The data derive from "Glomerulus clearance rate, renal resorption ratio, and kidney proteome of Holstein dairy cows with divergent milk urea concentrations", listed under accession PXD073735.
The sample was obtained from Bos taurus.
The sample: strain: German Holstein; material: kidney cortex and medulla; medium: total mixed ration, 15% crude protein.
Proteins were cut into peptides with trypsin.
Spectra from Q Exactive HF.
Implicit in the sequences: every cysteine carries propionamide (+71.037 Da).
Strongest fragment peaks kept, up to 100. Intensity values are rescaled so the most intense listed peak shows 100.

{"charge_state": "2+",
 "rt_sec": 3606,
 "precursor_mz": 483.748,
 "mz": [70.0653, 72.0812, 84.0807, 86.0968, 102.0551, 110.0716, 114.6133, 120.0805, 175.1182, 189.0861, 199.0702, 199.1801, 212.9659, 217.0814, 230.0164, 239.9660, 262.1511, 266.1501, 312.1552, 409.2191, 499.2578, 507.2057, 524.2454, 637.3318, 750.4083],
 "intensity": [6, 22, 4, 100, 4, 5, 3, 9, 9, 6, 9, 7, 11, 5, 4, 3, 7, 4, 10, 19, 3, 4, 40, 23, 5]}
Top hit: TDIFVESR 90%; ESLFSLDR 10%
More than one peptide fits the precursor and some of the fragments.
Chemical formula: C42H67N11O15; Theoretical neutral mass: 965.4818 Da; Explained intensity: 65%; Bonds covered: 4 of 7; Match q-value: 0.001; From protein: Axin interactor, dorsalization-associated protein (AIDA, A0AAA9T0T4); Location: 1-8; Neutral mass: 965.481 Da
Annotation (top candidate): 72.0812 (immonium V), 86.0968 (immonium L/I), 102.0551 (immonium E), 120.0805 (immonium F), 175.1182 (y1), 189.0861 (a2), 199.0702 (b2-H2O), 217.0814 (b2), 262.1511 (y2), 312.1552 (b3-H2O), 637.3318 (y5), 750.4083 (y6)